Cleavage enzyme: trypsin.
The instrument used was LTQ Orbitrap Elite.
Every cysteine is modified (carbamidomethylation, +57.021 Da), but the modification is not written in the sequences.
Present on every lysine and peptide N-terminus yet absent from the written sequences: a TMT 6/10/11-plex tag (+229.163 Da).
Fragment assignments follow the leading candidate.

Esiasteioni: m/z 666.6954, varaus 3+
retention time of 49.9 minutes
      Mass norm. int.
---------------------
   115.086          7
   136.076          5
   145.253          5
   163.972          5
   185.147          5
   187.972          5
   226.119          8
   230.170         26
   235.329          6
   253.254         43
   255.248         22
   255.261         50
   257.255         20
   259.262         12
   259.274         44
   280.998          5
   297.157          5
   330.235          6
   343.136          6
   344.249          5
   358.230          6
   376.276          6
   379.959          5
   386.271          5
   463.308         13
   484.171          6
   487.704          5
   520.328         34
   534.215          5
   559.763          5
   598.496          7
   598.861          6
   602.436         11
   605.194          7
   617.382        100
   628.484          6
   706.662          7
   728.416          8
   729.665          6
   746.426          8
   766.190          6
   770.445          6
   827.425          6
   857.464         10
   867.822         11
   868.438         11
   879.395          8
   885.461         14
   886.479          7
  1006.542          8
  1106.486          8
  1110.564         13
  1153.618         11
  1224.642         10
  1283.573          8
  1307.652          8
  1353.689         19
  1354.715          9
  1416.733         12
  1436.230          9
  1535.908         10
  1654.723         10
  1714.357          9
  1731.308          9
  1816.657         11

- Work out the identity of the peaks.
  y1 +K (376.276); y2 +S (463.308); y3 +G (520.328); y4 +P (617.382); y5 +E (746.426); b1 +R (386.271); b6 (885.461); b8 +PQ (1110.564); y5-H2O (728.416); b6-NH3 (868.438); a6 (857.464); PQA internal (297.157); cleaved tag (230.170)

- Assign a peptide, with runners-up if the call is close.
  RPGEESPQAAEPGSK (confidence 0.99)

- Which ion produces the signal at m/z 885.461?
  The ion b6 accounts for m/z 885.461: the first 6 residues (RPGEES), charge 1+.

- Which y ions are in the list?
  y1, y2, y3, y4 and y5.

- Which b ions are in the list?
  b1, b6 and b8.

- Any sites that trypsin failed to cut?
  It has none.